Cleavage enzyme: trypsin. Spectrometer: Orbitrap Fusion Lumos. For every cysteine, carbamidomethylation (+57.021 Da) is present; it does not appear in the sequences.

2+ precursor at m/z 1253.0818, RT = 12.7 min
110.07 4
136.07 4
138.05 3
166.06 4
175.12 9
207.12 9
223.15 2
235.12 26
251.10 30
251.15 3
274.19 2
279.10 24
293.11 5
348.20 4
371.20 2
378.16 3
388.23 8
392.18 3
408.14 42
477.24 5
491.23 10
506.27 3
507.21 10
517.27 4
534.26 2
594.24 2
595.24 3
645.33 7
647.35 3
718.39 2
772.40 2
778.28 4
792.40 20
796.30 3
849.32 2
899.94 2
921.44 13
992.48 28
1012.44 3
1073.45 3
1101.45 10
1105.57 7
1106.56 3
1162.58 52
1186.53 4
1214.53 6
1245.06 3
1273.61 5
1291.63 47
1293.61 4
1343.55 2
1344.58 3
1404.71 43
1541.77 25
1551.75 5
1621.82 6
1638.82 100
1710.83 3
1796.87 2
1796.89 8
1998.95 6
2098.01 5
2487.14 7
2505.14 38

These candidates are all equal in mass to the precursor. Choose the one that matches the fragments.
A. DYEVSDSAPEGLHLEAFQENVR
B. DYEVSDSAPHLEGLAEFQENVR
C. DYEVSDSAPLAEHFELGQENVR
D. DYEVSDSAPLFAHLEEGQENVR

Best fit: B
Match counts for b and y ions: 18 for A, 24 for B, 15 for C and 15 for D.

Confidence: 0.99
Labelled peaks:
- y14, 1638.82
- y10, 1162.58
- y11, 1291.63
- y12, 1404.71
- b3, 408.14
- precursor, 2505.14
- a2, 251.10
- y8, 992.48
- int PH, 235.12
- y13, 1541.77
- b2, 279.10
- y6, 792.40
- y7, 921.44
- b10, 1101.45
- b4, 507.21
- y1, 175.12
- int PH-28, 207.12
- y16, 1796.89
- y3, 388.23
- y9, 1105.57
- y5, 645.33
- b11, 1214.53
- y18, 1998.95
- y11-18, 1273.61
- int YE, 293.11
- y19, 2098.01
- int PHL, 348.20
- y4, 517.27
- b7-18, 778.28
- a11, 1186.53
- imm(Y), 136.07
- imm(H), 110.07
- b7, 796.30
- int HL, 251.15
- a10, 1073.45
- int YEV, 392.18
- int PHLEGL, 647.35
- int HL-28, 223.15
- y2, 274.19
- b8-18, 849.32
- y3-17, 371.20
- int PHLEG, 534.26
- b5, 594.24